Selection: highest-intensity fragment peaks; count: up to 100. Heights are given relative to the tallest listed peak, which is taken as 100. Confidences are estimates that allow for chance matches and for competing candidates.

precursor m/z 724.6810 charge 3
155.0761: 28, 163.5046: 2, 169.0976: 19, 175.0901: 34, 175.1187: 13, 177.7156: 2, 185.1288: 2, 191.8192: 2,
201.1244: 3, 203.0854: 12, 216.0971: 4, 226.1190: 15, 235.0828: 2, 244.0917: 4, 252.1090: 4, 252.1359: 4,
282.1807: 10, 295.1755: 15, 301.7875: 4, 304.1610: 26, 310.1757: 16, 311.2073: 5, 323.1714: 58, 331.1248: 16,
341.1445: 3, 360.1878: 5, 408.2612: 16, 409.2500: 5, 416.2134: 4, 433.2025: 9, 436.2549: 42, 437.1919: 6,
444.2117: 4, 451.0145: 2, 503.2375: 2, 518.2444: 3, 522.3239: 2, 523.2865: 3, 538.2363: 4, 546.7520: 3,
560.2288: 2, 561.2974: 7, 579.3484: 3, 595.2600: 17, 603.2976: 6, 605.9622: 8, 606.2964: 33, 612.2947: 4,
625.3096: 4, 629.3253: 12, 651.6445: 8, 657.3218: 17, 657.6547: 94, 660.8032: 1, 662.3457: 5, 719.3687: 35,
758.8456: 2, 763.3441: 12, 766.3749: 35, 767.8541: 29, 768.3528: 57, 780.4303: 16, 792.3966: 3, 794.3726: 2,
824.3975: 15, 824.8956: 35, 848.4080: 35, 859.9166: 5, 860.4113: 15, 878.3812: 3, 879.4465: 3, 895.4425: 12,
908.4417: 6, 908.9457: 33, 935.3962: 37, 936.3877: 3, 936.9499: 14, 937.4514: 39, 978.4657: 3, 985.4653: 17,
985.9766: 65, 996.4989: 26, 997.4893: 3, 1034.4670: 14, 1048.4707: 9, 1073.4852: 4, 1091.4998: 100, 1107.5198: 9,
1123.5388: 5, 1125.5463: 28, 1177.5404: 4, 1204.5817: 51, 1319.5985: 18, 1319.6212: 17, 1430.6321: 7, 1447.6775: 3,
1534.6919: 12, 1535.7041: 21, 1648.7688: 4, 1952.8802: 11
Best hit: AMPGPAISQN[Deamidated]IGGEEGTKEER (0.98)
Modified residues: deamidation on N10
Molecular formula: C89H146N26O35S
Error: +2.2 ppm
Share of listed intensity explained: 45%
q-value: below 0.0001
Taxon: Sordaria macrospora
Neutral mass: 2171.021 Da
Residues the ladder does not order: A1-M2, G13-E14
Ions assigned: {"175.1187": "y1", "304.1610": "y2", "433.2025": "y3", "561.2974": "y4", "662.3457": "y5", "719.3687": "y6", "360.1878": "y6 2+", "848.4080": "y7", "1034.4670": "y9", "1091.4998": "y10", "1204.5817": "y11", "1319.5985": "y12", "1447.6775": "y13", "1534.6919": "y14", "767.8541": "y14 2+", "824.3975": "y15 2+", "859.9166": "y16 2+", "908.4417": "y17 2+", "936.9499": "y18 2+", "985.4653": "y19 2+", "657.3218": "y19 3+", "203.0854": "b2", "1073.4852": "y10-H2O", "1430.6321": "y13-NH3", "758.8456": "y14-H2O 2+", "175.0901": "a2", "226.1190": "internal-GPA", "244.0917": "internal-GGE", "252.1359": "internal-PGP", "282.1807": "internal-PAI", "323.1714": "internal-PGPA", "331.1248": "internal-SQN[Deamidated]", "416.2134": "internal-EGTK", "436.2549": "internal-PGPAI", "444.2117": "internal-ISQN[Deamidated]", "523.2865": "internal-PGPAIS", "612.2947": "internal-PAISQN[Deamidated]", "1535.7041": "y14 isotope"}

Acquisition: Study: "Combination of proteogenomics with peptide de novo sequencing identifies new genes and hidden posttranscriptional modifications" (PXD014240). Species: Sordaria macrospora. The sample: strain: R19027 (wild type); genotype: wild type; genome: PRJNA391581; material: mycelium; time: 7 days; medium: BMM liquid medium; method: trypsin digestion, pH 8. The proteins had been digested by trypsin.